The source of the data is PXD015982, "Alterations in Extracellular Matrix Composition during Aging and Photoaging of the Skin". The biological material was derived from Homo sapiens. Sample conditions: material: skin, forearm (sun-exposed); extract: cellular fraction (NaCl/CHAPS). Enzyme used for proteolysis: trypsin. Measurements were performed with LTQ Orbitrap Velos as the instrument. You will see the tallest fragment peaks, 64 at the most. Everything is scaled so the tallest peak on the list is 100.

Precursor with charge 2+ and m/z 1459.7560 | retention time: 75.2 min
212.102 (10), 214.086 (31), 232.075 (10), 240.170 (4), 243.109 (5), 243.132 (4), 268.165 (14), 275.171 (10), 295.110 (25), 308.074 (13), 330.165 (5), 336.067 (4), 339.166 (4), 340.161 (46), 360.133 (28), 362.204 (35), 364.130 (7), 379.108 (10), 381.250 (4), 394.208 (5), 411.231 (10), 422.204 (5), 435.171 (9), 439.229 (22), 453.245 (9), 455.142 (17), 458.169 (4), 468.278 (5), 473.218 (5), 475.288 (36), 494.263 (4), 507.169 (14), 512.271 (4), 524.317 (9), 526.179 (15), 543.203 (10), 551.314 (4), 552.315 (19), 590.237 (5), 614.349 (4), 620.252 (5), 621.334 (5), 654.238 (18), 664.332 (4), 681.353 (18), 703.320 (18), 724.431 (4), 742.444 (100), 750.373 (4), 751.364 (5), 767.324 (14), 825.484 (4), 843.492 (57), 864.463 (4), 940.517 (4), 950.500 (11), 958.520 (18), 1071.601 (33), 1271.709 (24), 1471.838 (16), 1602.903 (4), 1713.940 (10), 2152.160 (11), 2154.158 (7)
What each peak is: y3 = 275.171; y4 = 362.204; y5 = 475.288; y8 = 742.444; y9 = 843.492; y10 = 958.520; y11 = 1071.601; y13 = 1271.709; y15 = 1471.838; y21 = 2152.160; b2 = 295.110; b3 = 455.142; b4 = 526.179; b5 = 654.238; b6 = 767.324; y8-H2O = 724.431; y9-H2O = 825.484; y10-H2O = 940.517; b5-CH4SO = 590.237; b6-CH4SO = 703.320; PN internal = 212.102; C[Carbamidomethyl]A internal = 232.075; NQ internal = 243.109; LE internal = 243.132; PGI internal = 268.165; M[Oxidation]C[Carbamidomethyl] internal = 308.074; LES internal = 330.165; PNQ internal = 340.161; C[Carbamidomethyl]AQ internal = 360.133; M[Oxidation]C[Carbamidomethyl]A internal = 379.108; PGIL internal = 381.250; PNQV internal = 439.229; QLPN internal = 453.245; PGILS internal = 468.278; C[Carbamidomethyl]AQL internal = 473.218; M[Oxidation]C[Carbamidomethyl]AQ internal = 507.169; PNQVL internal = 552.315; PNQVLE internal = 681.353
Candidate: FM[Oxidation]C[Carbamidomethyl]AQLPNQVLESISIIDTPGILSGAK 99%
Elemental formula: C128H212N32O41S2
Calculated monoisotopic mass: 2917.4929 Da
Mass error: +1.6 ppm
Intensity explained: 80%
Bond coverage: 14 of 26
Protein match: EH domain-containing protein 2 (EHD2, Q9NZN4)
Protein positions: 136-162
Measured neutral mass: 2917.497 Da